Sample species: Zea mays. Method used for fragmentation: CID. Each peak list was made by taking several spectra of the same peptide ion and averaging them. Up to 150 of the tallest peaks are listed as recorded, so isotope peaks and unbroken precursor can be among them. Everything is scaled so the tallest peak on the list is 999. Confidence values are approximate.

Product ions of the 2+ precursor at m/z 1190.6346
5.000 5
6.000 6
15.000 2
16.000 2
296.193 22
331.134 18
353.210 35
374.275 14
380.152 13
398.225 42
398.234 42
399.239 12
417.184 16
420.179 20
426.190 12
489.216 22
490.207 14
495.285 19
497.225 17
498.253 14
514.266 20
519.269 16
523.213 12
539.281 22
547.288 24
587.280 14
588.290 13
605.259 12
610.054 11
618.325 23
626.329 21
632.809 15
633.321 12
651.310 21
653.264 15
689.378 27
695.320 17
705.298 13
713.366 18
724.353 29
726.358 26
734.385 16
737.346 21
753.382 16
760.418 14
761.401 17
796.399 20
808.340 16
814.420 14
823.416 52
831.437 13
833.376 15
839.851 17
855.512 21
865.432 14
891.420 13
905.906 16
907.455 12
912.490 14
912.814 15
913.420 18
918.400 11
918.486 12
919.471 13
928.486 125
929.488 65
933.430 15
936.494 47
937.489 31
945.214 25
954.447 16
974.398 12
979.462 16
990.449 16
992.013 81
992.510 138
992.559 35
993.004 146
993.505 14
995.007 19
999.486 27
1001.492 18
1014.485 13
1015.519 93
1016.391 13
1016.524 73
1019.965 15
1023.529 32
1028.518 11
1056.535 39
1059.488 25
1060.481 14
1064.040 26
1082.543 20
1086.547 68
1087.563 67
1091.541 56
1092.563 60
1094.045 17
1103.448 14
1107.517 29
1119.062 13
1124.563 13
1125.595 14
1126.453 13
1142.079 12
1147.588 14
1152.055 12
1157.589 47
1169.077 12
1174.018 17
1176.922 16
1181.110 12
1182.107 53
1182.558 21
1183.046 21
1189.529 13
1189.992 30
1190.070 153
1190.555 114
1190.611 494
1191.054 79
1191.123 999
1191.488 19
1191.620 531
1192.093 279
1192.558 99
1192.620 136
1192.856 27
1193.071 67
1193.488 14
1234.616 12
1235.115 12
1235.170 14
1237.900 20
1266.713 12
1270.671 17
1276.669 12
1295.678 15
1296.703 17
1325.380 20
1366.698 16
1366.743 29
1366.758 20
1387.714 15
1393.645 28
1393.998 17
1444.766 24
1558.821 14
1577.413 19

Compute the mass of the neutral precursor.
Computed: 2379.255 Da. Method: (m/z − 1.00728) × 2.

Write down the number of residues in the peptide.
A total of 25 residues.

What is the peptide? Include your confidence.
VVAGAPNDVLSSLAASPAAAASWVR
Posterior probability: 99%

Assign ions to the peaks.
precursor++ isotope (1191.123) | precursor++ 2nd isotope (1191.620) | precursor++ (1190.611) | y20++ 2nd isotope (993.004) | y20++ isotope (992.510) | y9 (928.486) | y10 (1015.519) | y20++ (992.013) | y10 isotope (1016.524) | y11 (1086.547) | y11 isotope (1087.563) | y9 isotope (929.488) | b12-H2O (1092.563) | y23++ (1091.541) | precursor-NH3++ (1182.107) | b9 (823.416) | y12 (1157.589) | b10 (936.494) | b5 (398.234) | b11 (1023.529) | b10 isotope (937.489) | b8 (724.353) | y4 (547.288) | y5 (618.325) | int. PNDVL (539.281) | y23-H2O++ (1082.543) | b6 (495.285) | y13 (1270.671) | y20++ 3rd isotope (993.505) | y8-NH3 (814.420) | y8 (831.437) | b10-NH3 (919.471) | int. PNDV (426.190) | b5 isotope (399.239) | b14-H2O (1276.669) | b10-H2O (918.486)